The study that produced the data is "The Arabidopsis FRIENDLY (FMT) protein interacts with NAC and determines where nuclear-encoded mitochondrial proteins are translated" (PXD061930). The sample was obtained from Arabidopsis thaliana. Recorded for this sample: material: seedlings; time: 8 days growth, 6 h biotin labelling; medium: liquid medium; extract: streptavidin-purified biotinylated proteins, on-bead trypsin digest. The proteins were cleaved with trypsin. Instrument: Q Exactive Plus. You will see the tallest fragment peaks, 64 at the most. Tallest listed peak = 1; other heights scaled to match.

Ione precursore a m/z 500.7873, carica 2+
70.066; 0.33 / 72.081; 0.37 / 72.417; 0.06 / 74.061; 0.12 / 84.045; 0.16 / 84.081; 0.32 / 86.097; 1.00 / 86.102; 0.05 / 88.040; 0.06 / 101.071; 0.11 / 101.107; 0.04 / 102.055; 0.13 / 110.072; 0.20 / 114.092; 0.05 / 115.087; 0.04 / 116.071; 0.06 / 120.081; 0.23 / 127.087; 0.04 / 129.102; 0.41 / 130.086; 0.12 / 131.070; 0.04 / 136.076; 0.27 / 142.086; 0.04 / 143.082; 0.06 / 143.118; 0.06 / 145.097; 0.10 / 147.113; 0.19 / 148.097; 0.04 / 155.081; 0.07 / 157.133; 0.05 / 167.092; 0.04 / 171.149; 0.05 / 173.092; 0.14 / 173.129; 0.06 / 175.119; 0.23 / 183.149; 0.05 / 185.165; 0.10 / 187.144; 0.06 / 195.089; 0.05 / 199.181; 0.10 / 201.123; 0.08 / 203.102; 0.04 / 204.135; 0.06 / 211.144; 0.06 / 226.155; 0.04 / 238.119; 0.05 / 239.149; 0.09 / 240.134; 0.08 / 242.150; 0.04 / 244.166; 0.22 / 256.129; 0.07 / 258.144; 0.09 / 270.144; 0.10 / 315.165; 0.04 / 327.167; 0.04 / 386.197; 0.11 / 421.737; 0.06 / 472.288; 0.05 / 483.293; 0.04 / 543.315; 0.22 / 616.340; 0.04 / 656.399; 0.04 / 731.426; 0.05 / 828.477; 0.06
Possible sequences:
* ATTALPLEGK, secure, 99%
Modified residues: none
Error: -0.0 ppm
Matched intensity: 49%
Bond coverage: 5 of 9
Precursor neutral mass: 999.560 Da
Order not fixed by the main ion series: A1-T2, T3-A4, P6-E8
Peak identities: y_1 = 147.113, y_2 = 204.135, y_5 = 543.315, y_6 = 656.399, y_8 = 828.477, b_2 = 173.092, y_1-18 = 129.102, y_1-17 = 130.086, y_3-18 = 315.165, b_2-18 = 155.081, b_3-18 = 256.129, b_4-18 = 327.167, a_2 = 145.097, imm P = 70.066, imm T = 74.061, imm E-18 = 84.045, imm K-17 = 84.081, imm L/I = 86.097, imm K = 101.107, imm E = 102.055